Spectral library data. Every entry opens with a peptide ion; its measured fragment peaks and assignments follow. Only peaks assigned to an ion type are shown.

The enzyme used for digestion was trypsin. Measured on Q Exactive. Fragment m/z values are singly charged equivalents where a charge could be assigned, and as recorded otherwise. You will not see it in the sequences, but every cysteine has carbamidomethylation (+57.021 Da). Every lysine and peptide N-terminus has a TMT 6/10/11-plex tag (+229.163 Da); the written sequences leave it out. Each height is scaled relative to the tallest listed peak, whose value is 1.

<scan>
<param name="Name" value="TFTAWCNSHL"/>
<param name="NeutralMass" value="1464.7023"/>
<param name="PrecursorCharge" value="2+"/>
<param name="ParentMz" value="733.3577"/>
<mass_to_charge>120.081 133.043 159.092 230.170 251.150 269.161 303.222 331.218 338.182 356.193 450.291 478.286 551.339 561.323 579.334 622.376 632.360 650.371 808.455 836.451 1110.522</mass_to_charge>
<height>0.086 0.147 0.374 1.000 0.140 0.383 0.087 0.213 0.036 0.080 0.048 0.201 0.055 0.082 0.494 0.115 0.119 0.925 0.088 0.141 0.137</height>
<annotation>"immonium F" "immonium C(cam)" "immonium W" "intact tag" "y2-H2O+" "y2+" "a1+" "b1+" "y3-H2O+" "y3+" "a2+" "b2+" "a3+" "b3-H2O+" "b3+" "a4+" "b4-H2O+" "b4+" "a5+" "b5+" "b7+"</annotation>
</scan>
Posterior probability: 0.99